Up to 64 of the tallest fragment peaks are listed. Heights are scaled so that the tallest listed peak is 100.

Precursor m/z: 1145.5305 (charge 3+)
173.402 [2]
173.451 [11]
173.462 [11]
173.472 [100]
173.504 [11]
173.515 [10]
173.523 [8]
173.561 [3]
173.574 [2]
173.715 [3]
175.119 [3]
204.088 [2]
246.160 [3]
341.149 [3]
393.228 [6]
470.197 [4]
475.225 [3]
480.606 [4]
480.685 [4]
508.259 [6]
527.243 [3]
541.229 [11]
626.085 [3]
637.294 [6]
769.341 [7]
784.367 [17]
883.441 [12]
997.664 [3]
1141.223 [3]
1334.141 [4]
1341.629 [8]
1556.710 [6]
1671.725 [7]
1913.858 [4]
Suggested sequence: EVPENEAPVDTNLIELDTNDDDIVFEDFAR [0.90]
Monoisotopic mass: 3433.5685 Da | Intensity explained: 34% | Neutral mass: 3433.570 Da | Residues whose order the peaks leave open: E1-A7, P8-I14, E15-L16, T18-N19, D20-I23
Fragment assignments:
175.119 y_1
246.160 y_2
393.228 y_3
508.259 y_4
637.294 y_5
784.367 y_6
883.441 y_7
1341.629 y_11
1556.710 y_13
1671.725 y_14
1913.858 y_16
769.341 b_7
341.149 int PEN
541.229 int PENEA

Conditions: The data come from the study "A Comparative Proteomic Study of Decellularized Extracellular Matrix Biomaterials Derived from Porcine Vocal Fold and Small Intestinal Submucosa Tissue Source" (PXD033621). Biological source: Sus scrofa. The sample: material: small intestinal submucosa; treatment: decellularized (commercial). Protease used: trypsin. The mass spectrometer was Orbitrap Fusion.